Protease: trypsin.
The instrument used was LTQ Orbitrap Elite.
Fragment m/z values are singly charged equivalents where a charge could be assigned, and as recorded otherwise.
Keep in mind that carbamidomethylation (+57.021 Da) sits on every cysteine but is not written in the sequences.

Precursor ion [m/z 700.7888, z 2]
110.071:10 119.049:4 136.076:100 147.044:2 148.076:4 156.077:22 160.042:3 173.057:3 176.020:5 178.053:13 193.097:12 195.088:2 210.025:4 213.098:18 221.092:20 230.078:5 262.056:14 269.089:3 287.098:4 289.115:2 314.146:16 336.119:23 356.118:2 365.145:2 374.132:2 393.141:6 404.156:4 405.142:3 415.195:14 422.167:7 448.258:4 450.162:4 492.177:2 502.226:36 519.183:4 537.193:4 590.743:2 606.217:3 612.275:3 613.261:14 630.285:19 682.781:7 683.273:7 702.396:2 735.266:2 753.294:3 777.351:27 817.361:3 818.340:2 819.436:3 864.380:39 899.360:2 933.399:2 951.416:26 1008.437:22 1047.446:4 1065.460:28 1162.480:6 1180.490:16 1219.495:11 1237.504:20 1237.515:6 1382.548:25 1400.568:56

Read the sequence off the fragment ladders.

Neutral mass 1399.563 Da (precursor m/z 700.7888, 2+).

y series read C-terminus first; origin at water plus a proton (19.018):
y1 156.077: +137.059 = H
y2 213.098: +57.021 = G
y3 314.146: +101.048 = T
y4 415.195: +101.049 = T
y5 502.226: +87.031 = S
y6 630.285: +128.059 = Q
y7 777.351: +147.066 = F
y8 864.380: +87.029 = S
y9 951.416: +87.036 = S
y10 1008.437: +57.021 = G
y11 1065.460: +57.023 = G
y12 1180.490: +115.030 = D
y13 1237.504: +57.014 = G
End of the y ladder to MH+: 163.07 = Y

Reading from the N-terminal end, the b series starts at a proton (1.007):
b2 221.092: +220.085 = a gap that could be G + Y
b3 336.119: +115.027 = D
b4 393.141: +57.022 = G
b5 450.162: +57.021 = G
b6 537.193: +87.031 = S
b ion 899.360: +362.167 = a gap, left open

The matching sequence is YGDGGSSFQSTTGH, which has a calculated mass of 1399.564 Da.

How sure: confident
Ions assigned: 156.077 y1; 213.098 y2; 314.146 y3; 415.195 y4; 502.226 y5; 630.285 y6; 777.351 y7; 864.380 y8; 951.416 y9; 1008.437 y10; 1065.460 y11; 1180.490 y12; 590.743 y12++; 1237.504 y13; 221.092 b2; 336.119 b3; 393.141 b4; 450.162 b5; 537.193 b6; 899.360 b9; 195.088 y2-H2O; 612.275 y6-H2O; 613.261 y6-NH3; 933.399 y9-H2O; 1047.446 y11-H2O; 1162.480 y12-H2O; 1219.495 y13-H2O; 519.183 b6-H2O; 606.217 b7-H2O; 193.097 a2; 365.145 a4; 422.167 a5; 1400.568 precursor; 173.057 internal GD; 230.078 internal GDG; 287.098 internal GDGG; 289.115 internal GGSS; 110.071 immonium H; 136.076 immonium Y